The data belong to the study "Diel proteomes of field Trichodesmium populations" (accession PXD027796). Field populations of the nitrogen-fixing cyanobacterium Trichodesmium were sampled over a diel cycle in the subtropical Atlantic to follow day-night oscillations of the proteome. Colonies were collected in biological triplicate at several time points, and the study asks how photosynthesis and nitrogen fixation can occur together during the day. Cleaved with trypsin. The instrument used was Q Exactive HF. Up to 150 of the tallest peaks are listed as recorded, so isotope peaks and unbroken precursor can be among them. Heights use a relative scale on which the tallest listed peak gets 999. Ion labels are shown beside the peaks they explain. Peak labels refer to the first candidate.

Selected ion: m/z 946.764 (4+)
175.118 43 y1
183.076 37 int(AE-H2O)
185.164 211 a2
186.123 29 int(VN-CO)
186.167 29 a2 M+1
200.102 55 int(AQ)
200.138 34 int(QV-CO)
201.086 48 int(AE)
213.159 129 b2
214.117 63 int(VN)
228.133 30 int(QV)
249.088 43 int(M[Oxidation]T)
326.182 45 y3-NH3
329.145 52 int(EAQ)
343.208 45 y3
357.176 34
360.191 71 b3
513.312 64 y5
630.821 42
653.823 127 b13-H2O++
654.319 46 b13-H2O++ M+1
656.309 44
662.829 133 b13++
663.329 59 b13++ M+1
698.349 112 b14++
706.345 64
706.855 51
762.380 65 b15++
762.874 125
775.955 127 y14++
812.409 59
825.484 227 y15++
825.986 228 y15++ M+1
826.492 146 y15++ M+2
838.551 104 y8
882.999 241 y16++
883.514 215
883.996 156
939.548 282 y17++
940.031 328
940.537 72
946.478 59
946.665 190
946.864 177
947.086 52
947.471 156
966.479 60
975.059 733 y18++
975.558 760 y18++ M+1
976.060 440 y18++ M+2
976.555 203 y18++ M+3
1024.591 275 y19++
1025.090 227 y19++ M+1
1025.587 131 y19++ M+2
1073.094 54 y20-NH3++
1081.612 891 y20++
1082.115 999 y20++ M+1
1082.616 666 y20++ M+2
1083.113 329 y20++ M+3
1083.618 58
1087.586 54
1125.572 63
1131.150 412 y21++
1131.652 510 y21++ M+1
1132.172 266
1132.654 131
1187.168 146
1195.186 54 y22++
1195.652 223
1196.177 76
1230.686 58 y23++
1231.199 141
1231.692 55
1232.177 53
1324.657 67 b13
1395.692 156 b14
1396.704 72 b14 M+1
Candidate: IVM[Oxidation]TPHLGASTAEAQVNVAIDVAEQIRDVLLGLPAR (very likely)
Monoisotopic mass: 3783.0353 Da
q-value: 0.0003
Measured neutral mass: 3783.027 Da